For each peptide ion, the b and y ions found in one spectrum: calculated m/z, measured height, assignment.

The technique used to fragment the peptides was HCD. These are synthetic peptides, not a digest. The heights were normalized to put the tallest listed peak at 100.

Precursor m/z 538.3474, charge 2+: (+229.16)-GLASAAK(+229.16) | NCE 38
[
400.276 → 100 = b2
605.382 → 97 = y4
676.419 → 90 = y5
287.192 → 73 = b1
376.276 → 72 = y1
471.313 → 64 = b3
447.313 → 59 = y2
558.345 → 57 = b4
518.350 → 46 = y3
700.419 → 39 = b6
629.382 → 37 = b5
789.503 → 21 = y6
]

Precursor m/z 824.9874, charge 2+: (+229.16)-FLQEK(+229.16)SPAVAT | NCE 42
[
377.239 → 100 = b1
680.405 → 90 = b8++
596.361 → 88 = b6++
747.424 → 64 = b4
490.323 → 63 = b2
618.381 → 62 = b3
552.845 → 45 = b5++
729.940 → 21 = b9++
644.887 → 18 = b7++
765.458 → 12 = b10++
902.551 → 10 = y7
1272.736 → 10 = y10
1104.682 → 8 = b5
1031.593 → 6 = y8
1159.652 → 5 = y9
120.066 → 4 = y1
458.261 → 4 = y5
1191.714 → 4 = b6
191.103 → 3 = y2
290.171 → 2 = y3
]

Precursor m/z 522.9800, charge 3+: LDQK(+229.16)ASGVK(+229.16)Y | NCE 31
[
695.429 → 100 = y4
782.461 → 81 = y5
539.339 → 74 = y2
853.498 → 46 = y6
727.424 → 36 = y9++
605.882 → 32 = y7++
669.911 → 29 = y8++
357.721 → 17 = b4++
638.407 → 17 = y3
229.118 → 16 = b2
714.435 → 7 = b4
785.472 → 6 = b5
357.177 → 5 = b3
465.266 → 5 = b7++
929.525 → 5 = b7
393.240 → 4 = b5++
182.081 → 3 = y1
436.756 → 3 = b6++
]

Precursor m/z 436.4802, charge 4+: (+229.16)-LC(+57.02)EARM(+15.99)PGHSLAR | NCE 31
[
446.272 → 100 = y4
580.791 → 30 = b8++
359.240 → 27 = y3
632.328 → 27 = b3
503.754 → 18 = b6++
175.119 → 15 = y1
246.156 → 15 = y2
292.169 → 15 = y5++
371.198 → 13 = y10+++
430.237 → 13 = b5++
503.285 → 12 = b2
583.331 → 11 = y5
343.254 → 8 = b1
433.216 → 7 = b9+++
369.206 → 6 = y7++
462.227 → 4 = b10+++
640.353 → 3 = y6
649.321 → 3 = b9++
700.830 → 3 = y12++
737.405 → 3 = y7
223.640 → 2 = y4++
520.775 → 2 = y9++
703.365 → 2 = b4
442.724 → 1 = y8++
467.556 → 1 = y12+++
556.293 → 1 = y10++
620.814 → 1 = y11++
]

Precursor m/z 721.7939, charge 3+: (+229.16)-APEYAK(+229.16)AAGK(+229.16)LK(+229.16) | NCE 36
[
932.087 → 100 = y11++
301.207 → 91 = b1
376.276 → 24 = y1
819.039 → 15 = y9++
527.303 → 12 = b3
559.834 → 12 = b6++
595.353 → 12 = b7++
974.676 → 12 = y5
489.360 → 10 = y2
737.508 → 10 = y8++
1045.713 → 10 = y6
903.639 → 9 = y4
630.871 → 8 = b8++
701.989 → 8 = y7++
838.011 → 8 = b10++
690.366 → 7 = b4
894.553 → 7 = b11++
452.323 → 5 = y4++
523.360 → 5 = y6++
487.842 → 4 = y5++
761.403 → 4 = b5
883.561 → 3 = y10++
1118.661 → 3 = b6
398.260 → 2 = b2
423.812 → 2 = y3++
846.618 → 2 = y3
]

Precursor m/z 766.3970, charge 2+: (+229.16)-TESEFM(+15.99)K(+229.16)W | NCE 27
[
460.260 → 100 = b2
664.352 → 83 = b7++
676.335 → 77 = b4
823.404 → 60 = b5
331.218 → 57 = b1
562.355 → 48 = y2
856.459 → 41 = y4
1072.533 → 39 = y6
547.292 → 26 = b3
970.439 → 24 = b6
1201.576 → 23 = y7
709.390 → 19 = y3
]